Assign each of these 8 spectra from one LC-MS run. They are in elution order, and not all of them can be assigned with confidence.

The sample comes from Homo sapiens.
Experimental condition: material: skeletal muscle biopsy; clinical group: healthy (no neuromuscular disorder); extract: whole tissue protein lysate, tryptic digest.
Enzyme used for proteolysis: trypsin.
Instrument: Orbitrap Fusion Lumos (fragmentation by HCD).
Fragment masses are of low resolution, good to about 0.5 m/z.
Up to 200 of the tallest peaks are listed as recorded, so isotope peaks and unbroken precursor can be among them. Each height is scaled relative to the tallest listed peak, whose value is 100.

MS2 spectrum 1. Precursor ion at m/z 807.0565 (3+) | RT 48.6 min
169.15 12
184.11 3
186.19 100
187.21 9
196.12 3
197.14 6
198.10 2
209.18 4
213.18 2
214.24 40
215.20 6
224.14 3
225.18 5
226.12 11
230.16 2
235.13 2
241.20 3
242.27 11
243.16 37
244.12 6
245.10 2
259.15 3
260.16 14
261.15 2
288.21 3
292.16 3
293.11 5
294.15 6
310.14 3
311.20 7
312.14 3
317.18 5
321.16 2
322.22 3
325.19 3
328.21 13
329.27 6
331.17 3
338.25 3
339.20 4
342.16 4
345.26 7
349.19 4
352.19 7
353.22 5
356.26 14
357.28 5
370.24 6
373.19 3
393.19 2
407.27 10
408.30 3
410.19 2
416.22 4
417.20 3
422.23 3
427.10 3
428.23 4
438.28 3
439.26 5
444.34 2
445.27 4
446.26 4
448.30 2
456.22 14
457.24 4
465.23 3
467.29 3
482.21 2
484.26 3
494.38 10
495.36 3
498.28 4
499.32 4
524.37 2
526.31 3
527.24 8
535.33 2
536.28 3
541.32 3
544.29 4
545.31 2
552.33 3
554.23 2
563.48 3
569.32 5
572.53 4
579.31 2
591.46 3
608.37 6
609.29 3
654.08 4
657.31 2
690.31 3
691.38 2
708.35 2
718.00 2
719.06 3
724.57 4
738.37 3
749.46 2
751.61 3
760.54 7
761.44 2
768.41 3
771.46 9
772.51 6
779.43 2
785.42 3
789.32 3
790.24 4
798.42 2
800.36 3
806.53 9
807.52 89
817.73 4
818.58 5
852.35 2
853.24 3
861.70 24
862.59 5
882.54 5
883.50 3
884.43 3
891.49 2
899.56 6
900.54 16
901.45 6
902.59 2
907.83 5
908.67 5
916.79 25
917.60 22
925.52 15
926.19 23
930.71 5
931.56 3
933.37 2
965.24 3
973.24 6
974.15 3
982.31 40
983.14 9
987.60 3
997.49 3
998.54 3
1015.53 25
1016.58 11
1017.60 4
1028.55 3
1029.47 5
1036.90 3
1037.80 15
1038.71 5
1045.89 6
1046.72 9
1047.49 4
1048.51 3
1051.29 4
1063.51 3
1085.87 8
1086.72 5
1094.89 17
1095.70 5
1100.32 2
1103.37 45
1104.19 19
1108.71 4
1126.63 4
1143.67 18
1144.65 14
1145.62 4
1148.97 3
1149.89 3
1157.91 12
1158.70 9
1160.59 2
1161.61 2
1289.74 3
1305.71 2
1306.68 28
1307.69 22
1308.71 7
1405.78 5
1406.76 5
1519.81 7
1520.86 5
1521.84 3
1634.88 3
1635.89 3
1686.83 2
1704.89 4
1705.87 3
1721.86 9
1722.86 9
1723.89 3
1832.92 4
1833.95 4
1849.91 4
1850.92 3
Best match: NVNQIQSDNVYKDEYNSFLK via the M+1 peak
Conf.: 0.85
Modifications: none | Calculated mass: 2417.1499 Da | Neutral mass: 2418.148 Da (M+1 peak)
Interpreted peaks: a2 186.19, b2-H2O 196.12, b2 214.24, y2-H2O 242.27, y2-NH3 243.16, y2 260.16, b3-NH3 311.20, b3 328.21, y3 407.27, y3 isotope 408.30, b4-H2O 438.28, b4-NH3 439.26, b4 456.22, b4 isotope 457.24, y4 494.38, y4 isotope 495.36, b5 569.32, y5 608.37, y5 isotope 609.29, y6 771.46, y6 isotope 772.51, y14 2+ 861.70, b8 899.56, y7 900.54, y7 isotope 901.45, y15 2+ 925.52, y16 2+ 982.31, y8 1015.53, y8 isotope 1016.58, y18 2+ 1103.37, y9 1143.67, y9 isotope 1144.65, y10 1306.68, y10 isotope 1307.69, y11 1405.78, y11 isotope 1406.76, y12 1519.81, y12 isotope 1520.86, y13 1634.88, y13 isotope 1635.89, y14 1721.86, y14 isotope 1722.86, y15 1849.91, y15 isotope 1850.92

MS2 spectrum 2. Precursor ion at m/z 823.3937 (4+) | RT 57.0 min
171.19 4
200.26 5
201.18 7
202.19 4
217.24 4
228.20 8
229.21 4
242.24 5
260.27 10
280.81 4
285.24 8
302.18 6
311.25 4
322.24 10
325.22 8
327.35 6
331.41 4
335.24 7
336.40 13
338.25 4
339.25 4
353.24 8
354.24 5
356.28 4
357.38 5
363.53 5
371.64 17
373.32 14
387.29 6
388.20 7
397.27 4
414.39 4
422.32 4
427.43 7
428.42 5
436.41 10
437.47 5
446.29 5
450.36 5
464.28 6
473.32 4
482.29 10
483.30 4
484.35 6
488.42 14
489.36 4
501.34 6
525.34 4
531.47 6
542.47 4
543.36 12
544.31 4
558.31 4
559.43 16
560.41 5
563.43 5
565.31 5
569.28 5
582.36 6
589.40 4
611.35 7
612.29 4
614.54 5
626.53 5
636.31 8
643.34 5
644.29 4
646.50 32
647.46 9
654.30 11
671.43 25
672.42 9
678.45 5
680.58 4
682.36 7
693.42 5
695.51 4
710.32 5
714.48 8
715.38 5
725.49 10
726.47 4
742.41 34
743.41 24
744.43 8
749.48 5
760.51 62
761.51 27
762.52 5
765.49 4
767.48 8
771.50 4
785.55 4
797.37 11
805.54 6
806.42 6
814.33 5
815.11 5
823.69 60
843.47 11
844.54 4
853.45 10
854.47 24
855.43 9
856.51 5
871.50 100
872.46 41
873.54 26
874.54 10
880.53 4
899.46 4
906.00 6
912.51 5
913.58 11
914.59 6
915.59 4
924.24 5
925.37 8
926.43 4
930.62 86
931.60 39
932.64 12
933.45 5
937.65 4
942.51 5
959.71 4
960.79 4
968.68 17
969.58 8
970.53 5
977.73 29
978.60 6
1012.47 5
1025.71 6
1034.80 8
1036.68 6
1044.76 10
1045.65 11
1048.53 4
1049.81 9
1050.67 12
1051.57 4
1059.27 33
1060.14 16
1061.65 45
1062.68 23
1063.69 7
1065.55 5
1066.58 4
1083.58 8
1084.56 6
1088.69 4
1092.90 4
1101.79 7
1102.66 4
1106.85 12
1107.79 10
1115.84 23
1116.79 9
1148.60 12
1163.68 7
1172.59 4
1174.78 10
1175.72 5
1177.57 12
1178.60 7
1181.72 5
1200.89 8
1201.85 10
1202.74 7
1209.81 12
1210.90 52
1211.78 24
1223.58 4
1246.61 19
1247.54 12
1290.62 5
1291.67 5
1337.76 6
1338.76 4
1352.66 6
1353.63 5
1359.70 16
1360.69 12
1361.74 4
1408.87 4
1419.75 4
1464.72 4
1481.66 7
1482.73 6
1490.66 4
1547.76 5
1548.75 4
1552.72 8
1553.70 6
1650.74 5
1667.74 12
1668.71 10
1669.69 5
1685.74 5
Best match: QREEQAEPDGT[Dehydrated]EEADKSAYLMGLNSADLLK
Conf.: 0.20
Next best: QREEQAEPDGTEEAD[Dehydrated]KSAYLMGLNSADLLK, 0.20; QREEQAEPDGTEEADKS[Dehydrated]AYLMGLNSADLLK, 0.15; QREEQAEPDGTE[Dehydrated]EADKSAYLMGLNSADLLK, 0.15
Neutral mass: 3289.546 Da
Interpreted peaks, assuming the first: y2 260.27, b2 285.24, b5 2+ 336.40, y3 373.32, b3-NH3 397.27, b3 414.39, b7 2+ 436.41, y4 488.42, y4 isotope 489.36, b4-H2O 525.34, b4 543.36, b4 isotope 544.31, y5 559.43, y5 isotope 560.41, y6 646.50, y6 isotope 647.46, b5-NH3 654.30, b5 671.43, b5 isotope 672.42, a6 714.48, b6-NH3 725.49, b6-NH3 isotope 726.47, b6 742.41, y7 760.51, y7 isotope 761.51, a7 843.47, b7-H2O 853.45, b7-NH3 854.47, b7-NH3 isotope 855.43, b7 871.50, b7 isotope 872.46, y8 873.54, y8 isotope 874.54, y9-NH3 913.58, y9-NH3 isotope 914.59, y9 930.62, y9 isotope 931.60, b18-H2O 2+ or b8 968.68, b18 2+ 977.73, b19 2+ 1059.27, y10 1061.65, y10 isotope 1062.68, b9-H2O 1065.55, b9 1083.58, b9 isotope 1084.56, b20 2+ 1115.84, y11 1174.78, y11 isotope 1175.72, y23-H2O 2+ 1201.85, b22 2+ 1209.81, y23 2+ 1210.90, b11 1223.58, y12 1337.76, y12 isotope 1338.76, b12 1352.66, b12 isotope 1353.63, y13 1408.87, b13 1481.66, b13 isotope 1482.73, b14 1552.72, b14 isotope 1553.70, b15 1667.74, b15 isotope 1668.71

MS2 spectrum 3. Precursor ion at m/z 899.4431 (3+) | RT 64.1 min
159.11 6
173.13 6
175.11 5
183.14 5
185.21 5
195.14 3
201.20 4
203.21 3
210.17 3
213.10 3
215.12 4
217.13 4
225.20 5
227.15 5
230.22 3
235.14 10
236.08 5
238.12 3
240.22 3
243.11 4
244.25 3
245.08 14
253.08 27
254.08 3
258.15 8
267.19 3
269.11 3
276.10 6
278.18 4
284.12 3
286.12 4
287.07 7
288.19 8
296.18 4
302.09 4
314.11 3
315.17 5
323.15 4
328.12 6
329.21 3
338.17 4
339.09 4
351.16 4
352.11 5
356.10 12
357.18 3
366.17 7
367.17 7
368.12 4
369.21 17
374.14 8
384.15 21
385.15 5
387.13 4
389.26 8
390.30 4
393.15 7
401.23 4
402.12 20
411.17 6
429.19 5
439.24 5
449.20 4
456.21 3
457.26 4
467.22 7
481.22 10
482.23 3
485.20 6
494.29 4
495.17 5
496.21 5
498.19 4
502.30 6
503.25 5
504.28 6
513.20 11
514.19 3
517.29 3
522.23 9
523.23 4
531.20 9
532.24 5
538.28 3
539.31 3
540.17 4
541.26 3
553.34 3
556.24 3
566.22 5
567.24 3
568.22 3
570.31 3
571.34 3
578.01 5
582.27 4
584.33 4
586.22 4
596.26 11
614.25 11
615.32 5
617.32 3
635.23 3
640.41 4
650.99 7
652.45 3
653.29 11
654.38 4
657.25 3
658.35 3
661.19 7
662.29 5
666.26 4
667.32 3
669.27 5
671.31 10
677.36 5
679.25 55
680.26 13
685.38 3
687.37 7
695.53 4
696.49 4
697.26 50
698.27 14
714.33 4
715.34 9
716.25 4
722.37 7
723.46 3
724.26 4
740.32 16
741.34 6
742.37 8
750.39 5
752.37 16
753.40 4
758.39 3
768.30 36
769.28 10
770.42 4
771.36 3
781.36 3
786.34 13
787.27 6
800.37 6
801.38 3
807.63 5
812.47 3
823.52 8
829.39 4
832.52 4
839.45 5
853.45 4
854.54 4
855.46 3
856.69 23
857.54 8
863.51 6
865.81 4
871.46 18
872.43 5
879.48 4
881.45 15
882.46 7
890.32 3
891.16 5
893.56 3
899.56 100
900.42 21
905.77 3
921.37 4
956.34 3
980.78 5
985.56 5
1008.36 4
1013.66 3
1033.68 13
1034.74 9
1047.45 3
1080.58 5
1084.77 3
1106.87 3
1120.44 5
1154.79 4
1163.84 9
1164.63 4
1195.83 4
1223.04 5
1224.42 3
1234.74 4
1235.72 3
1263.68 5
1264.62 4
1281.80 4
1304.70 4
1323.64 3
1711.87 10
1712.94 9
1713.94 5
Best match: DHMTVSWKPPADD[Dehydrated]GGSPITGYLLEK
Conf.: 0.30
Next best: DHMTVSWKPPAD[Dehydrated]DGGSPITGYLLEK, 0.30; DHMTVSWKPPADDGGS[Dehydrated]PITGYLLEK, 0.20
Neutral mass: 2695.307 Da
Interpreted peaks, assuming the first: imm W 159.11, a2 225.20, b2-H2O 235.14, b2 253.08, y2-H2O 258.15, y2 276.10, a3 356.10, b3-H2O 366.17, b3 384.15, b3 isotope 385.15, y3 389.26, b7 2+ 429.19, b4-H2O 467.22, b4 485.20, y4 502.30, b5-H2O 566.22, b5 584.33, y18 3+ 614.25, b6 671.31, y14-NH3 2+ or y14-H2O 2+ 715.34, y6 722.37, y6 isotope 723.46, y7 823.52, b16 2+ 832.52, b7-H2O 839.45, y17 2+ 856.69, b8 985.56, y19 2+ 1013.66, y9 1033.68, y9 isotope 1034.74, y10 1120.44, y12 1234.74, y12 isotope 1235.72, y17 1711.87, y17 isotope 1712.94

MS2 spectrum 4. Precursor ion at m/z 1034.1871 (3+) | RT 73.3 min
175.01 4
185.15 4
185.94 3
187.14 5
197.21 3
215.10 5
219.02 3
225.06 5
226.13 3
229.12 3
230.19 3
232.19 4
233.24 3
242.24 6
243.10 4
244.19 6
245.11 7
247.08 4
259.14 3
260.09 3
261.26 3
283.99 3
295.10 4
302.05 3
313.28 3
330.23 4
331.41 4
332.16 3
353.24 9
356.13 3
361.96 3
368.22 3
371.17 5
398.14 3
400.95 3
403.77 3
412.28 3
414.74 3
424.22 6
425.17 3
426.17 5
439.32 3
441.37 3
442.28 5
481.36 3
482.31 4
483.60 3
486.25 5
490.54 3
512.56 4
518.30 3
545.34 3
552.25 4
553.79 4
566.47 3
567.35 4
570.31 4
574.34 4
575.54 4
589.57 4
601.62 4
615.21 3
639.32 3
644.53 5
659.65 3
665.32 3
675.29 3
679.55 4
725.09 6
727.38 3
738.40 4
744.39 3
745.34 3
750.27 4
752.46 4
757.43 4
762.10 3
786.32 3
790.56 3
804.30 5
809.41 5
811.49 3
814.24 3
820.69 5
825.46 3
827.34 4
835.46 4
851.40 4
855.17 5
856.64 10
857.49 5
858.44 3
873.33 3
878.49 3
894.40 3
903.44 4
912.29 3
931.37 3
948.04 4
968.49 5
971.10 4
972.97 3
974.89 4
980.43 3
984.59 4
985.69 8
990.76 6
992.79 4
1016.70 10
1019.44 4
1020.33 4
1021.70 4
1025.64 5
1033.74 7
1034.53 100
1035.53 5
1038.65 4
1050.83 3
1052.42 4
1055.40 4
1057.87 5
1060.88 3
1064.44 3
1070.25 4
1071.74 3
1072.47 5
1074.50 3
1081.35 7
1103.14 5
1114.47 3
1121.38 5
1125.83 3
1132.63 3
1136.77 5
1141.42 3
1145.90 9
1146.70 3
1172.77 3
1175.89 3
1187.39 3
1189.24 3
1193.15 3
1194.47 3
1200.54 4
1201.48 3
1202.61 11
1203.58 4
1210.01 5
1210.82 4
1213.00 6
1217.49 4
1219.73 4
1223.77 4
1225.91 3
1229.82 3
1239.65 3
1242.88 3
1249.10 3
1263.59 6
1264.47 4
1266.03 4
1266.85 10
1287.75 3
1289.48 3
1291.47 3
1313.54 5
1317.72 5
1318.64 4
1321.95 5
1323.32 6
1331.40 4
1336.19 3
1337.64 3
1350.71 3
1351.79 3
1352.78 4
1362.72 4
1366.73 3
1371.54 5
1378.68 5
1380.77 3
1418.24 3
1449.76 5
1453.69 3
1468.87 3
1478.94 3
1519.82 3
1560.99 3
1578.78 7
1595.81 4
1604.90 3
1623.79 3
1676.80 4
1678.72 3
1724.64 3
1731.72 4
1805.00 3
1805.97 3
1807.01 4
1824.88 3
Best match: ELQAQLQEQQVQVEMDMSKPDLTAALR via the M+1 peak
Conf.: 0.25
Next best: ELQAQLQEQQVQ[Deamidated]VEMDMSKPDLTAALR, 0.20; ELQAQLQEQ[Deamidated]QVQVEMDMSKPDLTAALR, 0.10; ELQAQLQEQQ[Deamidated]VQVEMDMSKPDLTAALR, 0.05
Neutral mass: 3099.539 Da (M+1 peak)
Interpreted peaks, assuming the first: y1 175.01, b3 371.17, b4 442.28, b5 570.31, y6 644.53, y12 2+ 659.65, y13 2+ 725.09, b13 2+ 762.10, b7 811.49, y8 856.64, y8 isotope 857.49, y16 2+ 903.44, y9 984.59, y18 2+ 1016.70, y10 1071.74, y11 1202.61, y11 isotope 1203.58, y22 2+ 1266.03, y12 1317.72, y12 isotope 1318.64, b24 2+ 1371.54, y15 1676.80, y16 1805.00, y16 isotope 1805.97

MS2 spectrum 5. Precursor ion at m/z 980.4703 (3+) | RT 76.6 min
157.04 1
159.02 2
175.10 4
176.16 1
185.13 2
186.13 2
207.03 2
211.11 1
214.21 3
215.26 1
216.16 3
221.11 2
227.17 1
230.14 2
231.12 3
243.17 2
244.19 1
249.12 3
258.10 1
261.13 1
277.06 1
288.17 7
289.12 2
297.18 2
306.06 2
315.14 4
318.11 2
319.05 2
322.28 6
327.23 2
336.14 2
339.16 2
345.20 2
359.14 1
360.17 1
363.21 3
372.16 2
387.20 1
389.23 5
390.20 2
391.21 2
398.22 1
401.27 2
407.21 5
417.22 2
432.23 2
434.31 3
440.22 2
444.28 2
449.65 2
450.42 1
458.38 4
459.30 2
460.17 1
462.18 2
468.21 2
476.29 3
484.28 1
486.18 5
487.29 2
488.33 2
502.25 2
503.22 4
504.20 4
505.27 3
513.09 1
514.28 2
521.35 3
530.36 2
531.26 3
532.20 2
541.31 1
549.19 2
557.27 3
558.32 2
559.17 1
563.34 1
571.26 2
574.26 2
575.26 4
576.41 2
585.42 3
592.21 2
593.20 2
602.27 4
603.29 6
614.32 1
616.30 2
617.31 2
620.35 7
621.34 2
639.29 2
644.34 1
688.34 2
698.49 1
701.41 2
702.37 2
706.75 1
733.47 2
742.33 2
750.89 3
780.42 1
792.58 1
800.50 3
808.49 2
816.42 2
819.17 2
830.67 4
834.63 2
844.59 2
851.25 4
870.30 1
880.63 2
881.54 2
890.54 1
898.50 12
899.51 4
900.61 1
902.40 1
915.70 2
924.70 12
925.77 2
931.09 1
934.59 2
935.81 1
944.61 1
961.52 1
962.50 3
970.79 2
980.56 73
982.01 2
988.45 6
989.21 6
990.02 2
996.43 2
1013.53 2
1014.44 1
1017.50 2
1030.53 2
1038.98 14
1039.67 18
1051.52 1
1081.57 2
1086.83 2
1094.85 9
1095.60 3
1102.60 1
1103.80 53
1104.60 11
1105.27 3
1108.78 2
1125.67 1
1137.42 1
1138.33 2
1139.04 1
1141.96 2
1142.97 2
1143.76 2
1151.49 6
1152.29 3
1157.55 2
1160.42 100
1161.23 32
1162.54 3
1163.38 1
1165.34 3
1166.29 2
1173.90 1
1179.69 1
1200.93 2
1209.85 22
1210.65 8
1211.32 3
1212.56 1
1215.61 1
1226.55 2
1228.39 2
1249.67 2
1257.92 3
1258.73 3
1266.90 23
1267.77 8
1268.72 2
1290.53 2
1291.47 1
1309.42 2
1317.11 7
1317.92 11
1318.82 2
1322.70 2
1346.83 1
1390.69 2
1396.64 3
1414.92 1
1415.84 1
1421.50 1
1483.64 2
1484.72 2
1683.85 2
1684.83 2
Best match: ASFTNVIETQ[Deamidated]FTVSGLTEDQRYEFR
Conf.: 0.55
Next best: ASFTNVIETQFTVSGLTEDQRYEFR via the M+1 peak, 0.25
Neutral mass: 2938.389 Da
Interpreted peaks, assuming the first: b2 159.02, y1 175.10, b3-H2O 288.17, y2 322.28, b4-H2O 389.23, b4-H2O isotope 390.20, b4 407.21, b5-H2O 503.22, b5 521.35, b6-H2O 602.27, b6-NH3 603.29, b6 620.35, b6 isotope 621.34, y12 2+ 750.89, y13 2+ 800.50, y14 2+ 851.25, y6 898.50, y15 2+ 924.70, y7 1013.53, y7 isotope 1014.44, y17 2+ 1039.67, y18 2+ 1103.80, y19 2+ 1160.42, y20 2+ 1209.85, y9-NH3 1226.55, y21 2+ 1266.90, y22 2+ 1317.92, y11-NH3 1396.64

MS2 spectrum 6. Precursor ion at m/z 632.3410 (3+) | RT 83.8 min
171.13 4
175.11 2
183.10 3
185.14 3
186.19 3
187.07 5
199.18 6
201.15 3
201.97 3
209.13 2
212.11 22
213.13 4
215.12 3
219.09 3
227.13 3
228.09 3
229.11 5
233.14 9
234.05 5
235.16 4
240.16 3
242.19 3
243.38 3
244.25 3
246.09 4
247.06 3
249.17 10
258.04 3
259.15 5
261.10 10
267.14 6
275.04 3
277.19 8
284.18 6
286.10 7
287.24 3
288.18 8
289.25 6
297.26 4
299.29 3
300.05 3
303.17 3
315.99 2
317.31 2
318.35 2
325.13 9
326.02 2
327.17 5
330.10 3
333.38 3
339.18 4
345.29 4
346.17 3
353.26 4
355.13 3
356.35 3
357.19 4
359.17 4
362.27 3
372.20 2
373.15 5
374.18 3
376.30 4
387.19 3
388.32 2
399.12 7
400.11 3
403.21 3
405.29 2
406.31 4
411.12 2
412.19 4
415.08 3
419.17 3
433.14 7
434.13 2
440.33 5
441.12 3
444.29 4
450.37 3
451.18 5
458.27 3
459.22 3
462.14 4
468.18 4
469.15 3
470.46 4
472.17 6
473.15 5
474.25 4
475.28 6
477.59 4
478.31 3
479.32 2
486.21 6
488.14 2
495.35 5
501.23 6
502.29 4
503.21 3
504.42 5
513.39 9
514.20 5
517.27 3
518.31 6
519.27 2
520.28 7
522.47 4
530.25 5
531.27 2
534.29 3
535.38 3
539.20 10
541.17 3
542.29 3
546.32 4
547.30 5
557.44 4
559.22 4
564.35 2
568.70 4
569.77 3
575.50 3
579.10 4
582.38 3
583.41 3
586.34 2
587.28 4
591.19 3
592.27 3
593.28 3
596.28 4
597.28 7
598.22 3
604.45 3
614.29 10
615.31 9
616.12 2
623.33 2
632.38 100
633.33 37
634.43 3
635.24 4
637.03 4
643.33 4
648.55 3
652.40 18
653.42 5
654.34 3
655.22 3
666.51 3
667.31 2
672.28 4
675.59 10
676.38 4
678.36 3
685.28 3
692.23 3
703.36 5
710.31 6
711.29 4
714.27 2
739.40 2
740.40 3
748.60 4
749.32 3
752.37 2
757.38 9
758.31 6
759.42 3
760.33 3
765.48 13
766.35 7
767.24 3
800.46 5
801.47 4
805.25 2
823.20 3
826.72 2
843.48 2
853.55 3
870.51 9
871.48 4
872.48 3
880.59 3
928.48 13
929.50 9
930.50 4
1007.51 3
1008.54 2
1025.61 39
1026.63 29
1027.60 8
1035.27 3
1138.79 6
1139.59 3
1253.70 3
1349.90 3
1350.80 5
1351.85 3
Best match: no peptide assigned
Neutral mass: 1894.001 Da

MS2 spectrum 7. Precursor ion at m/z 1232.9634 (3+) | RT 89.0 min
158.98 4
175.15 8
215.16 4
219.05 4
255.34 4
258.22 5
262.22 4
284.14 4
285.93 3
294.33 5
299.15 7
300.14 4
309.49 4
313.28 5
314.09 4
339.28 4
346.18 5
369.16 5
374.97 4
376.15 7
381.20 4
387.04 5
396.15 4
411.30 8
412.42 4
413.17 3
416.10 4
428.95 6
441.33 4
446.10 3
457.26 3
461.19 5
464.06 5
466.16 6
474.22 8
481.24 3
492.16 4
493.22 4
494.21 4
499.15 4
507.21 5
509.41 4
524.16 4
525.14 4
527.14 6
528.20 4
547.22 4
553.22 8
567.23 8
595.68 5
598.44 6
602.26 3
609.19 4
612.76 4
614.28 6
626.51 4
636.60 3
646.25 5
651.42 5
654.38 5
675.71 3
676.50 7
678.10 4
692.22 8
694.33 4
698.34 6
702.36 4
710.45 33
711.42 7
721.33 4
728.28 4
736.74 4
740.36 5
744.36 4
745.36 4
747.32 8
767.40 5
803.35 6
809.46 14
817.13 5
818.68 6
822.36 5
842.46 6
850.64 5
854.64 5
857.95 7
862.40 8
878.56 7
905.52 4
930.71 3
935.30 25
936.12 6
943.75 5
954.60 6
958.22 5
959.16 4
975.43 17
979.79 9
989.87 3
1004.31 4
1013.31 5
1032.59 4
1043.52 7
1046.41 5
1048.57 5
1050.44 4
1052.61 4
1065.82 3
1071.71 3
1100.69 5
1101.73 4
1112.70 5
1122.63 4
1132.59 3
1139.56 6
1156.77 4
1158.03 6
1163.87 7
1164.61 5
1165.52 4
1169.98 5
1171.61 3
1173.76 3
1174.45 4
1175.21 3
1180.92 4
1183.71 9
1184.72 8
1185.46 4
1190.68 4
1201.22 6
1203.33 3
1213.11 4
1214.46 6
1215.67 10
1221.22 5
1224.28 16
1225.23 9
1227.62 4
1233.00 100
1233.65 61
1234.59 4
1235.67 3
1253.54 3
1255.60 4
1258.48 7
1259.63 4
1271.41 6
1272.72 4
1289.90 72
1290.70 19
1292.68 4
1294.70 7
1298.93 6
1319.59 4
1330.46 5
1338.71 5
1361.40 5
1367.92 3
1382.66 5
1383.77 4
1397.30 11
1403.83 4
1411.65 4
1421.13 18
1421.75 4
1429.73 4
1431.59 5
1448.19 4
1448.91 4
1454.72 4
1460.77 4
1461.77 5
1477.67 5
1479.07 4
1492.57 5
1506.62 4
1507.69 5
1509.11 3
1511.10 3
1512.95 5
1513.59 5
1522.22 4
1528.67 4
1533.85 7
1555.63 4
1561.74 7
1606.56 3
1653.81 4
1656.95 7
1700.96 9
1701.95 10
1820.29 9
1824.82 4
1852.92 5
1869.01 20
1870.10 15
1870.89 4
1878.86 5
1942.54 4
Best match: no confident match
Neutral mass: 3695.868 Da

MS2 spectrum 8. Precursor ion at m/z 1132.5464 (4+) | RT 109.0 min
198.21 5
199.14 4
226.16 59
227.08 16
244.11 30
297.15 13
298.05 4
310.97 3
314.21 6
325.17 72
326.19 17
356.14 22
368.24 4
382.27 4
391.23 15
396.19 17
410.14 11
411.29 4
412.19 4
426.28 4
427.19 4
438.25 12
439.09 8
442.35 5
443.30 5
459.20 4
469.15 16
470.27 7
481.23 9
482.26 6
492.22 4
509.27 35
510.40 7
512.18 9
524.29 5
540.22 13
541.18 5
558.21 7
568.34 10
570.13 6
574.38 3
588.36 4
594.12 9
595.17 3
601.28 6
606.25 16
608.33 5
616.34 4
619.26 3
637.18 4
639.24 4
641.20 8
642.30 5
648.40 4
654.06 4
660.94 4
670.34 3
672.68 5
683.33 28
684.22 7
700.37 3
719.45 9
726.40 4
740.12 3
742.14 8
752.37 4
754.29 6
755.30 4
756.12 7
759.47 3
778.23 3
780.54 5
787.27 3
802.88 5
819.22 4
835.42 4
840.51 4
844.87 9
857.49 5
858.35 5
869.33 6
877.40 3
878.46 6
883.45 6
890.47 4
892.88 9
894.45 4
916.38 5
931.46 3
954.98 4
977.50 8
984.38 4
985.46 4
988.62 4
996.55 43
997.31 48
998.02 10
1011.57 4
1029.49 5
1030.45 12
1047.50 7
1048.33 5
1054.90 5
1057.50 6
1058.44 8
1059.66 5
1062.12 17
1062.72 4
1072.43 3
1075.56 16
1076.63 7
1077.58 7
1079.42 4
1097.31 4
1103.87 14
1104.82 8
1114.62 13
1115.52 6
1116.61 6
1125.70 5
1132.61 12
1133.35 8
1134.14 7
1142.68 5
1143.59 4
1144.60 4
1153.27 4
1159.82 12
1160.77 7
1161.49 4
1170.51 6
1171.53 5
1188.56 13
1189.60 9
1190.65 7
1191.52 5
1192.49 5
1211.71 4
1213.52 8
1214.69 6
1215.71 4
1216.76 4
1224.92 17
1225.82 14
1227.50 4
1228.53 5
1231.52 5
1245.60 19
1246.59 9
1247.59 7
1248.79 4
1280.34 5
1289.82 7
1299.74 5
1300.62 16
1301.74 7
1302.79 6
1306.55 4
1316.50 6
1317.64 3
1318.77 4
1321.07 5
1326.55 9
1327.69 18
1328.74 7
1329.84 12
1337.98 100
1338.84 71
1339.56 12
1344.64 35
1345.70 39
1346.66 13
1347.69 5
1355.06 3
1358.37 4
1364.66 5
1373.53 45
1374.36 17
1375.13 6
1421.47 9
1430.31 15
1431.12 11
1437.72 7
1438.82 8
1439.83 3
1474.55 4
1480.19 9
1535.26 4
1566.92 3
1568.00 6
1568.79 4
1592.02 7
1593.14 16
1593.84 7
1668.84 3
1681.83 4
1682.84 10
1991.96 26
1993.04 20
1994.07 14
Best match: EAMQQADDWLGVPQVIAPEEIVDPNVDEHSVMTYLSQFPK via the M+1 peak
Conf.: 0.55
Next best: EAMQQADDWLGVPQVIAPEEIVDPN[Deamidated]VDEHSVMTYLSQFPK, 0.20
Neutral mass: 4526.156 Da (M+1 peak)
Interpreted peaks, assuming the first: y2-H2O 226.16, y2 244.11, y3 391.23, y5 606.25, y6 719.45, y17 2+ 996.55, b9-NH3 1058.44, b9 1075.56, b9 isotope 1076.63, y9 1114.62, y9 isotope 1115.52, b10-H2O 1170.51, b10 1188.56, b10 isotope 1189.60, y10 or y32 3+ 1213.52, y21 2+ 1224.92, b11-H2O 1227.50, b11-NH3 1228.53, b11 1245.60, b11 isotope 1246.59, y11 1300.62, y11 isotope 1301.74, b12-H2O 1326.55, y23 2+ 1337.98, b12 1344.64, b25 2+ or y24 2+ 1373.53, y12 1437.72, b15 1668.84, y14 1681.83, y17 1991.96, y17 isotope 1993.04